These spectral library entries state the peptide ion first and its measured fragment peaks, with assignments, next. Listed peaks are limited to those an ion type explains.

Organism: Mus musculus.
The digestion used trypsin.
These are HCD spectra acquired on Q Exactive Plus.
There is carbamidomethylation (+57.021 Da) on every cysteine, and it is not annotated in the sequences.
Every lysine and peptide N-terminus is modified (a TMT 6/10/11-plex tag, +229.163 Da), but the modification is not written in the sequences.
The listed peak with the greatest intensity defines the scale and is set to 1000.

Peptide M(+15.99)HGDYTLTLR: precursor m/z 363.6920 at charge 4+
110.071:169(immonium H) 136.075:714(immonium Y)
158.092:159(y1-NH3) 175.118:673(y1)
230.169:720(tag ion) 257.635:158(b2²⁺)
286.145:181(b3²⁺) 288.202:304(y2)
343.659:1000(b4²⁺) 389.249:678(y3)
622.311:232(b4-CH4SO)
Conf.: secure

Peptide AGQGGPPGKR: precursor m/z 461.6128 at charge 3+
175.119:353(y1) 230.170:1000(tag ion)
273.212:128(a1) 301.207:133(b1)
383.741:146(y5-NH3²⁺) 392.255:152(y5²⁺)
486.287:157(b3) 541.816:163(y9²⁺)
543.310:201(b4) 572.334:162(a5)
600.329:782(b5) 669.423:412(y4-NH3)
Conf.: secure

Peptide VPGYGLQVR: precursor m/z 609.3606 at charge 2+
101.071:36(immonium Q) 136.076:51(immonium Y)
155.081:43(int PG) 158.092:65(y1-NH3)
175.119:198(y1) 230.170:1000(tag ion)
257.160:26(y2-NH3) 299.171:26(int GLQ)
301.243:417(a1) 329.238:353(b1)
375.166:42(int PGYG) 483.313:26(b3)
488.251:52(int PGYGL) 616.309:63(int PGYGLQ)
703.397:89(b5) 792.435:43(y7)
816.481:40(b6) 872.461:47(y8-NH3)
889.488:453(y8)
Conf.: secure

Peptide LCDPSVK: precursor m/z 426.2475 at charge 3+
133.043:40(immonium C(cam)) 157.097:111(int PS-CO)
167.081:82(int PS-H2O) 185.091:106(int PS)
230.169:570(tag ion) 315.258:95(a1)
343.253:229(b1) 376.274:1000(y1)
475.292:52(a2) 475.342:444(y2)
503.283:171(b2) 562.374:203(y3)
618.310:709(b3) 784.383:110(b5-H2O)
802.393:49(b5)
Conf.: probable

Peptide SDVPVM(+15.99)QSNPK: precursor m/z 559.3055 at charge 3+
230.170:1000(tag ion) 376.275:585(y1)
432.228:431(b2) 473.328:682(y2)
531.297:578(b3) 727.417:299(b5)
Conf.: secure

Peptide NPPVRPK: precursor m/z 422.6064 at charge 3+
112.087:121(immonium R-NH3) 197.128:43(int PV)
230.169:908(tag ion) 237.167:181(y2²⁺)
316.217:164(a1) 344.212:1000(b1)
376.274:303(y1) 397.246:194(b5²⁺)
413.277:129(y5²⁺) 441.264:222(b2)
453.289:176(y6-NH3²⁺) 461.803:462(y6²⁺)
473.326:771(y2) 547.333:43(int PPVRP)
612.400:117(y3-NH3) 637.385:40(b4)
Conf.: secure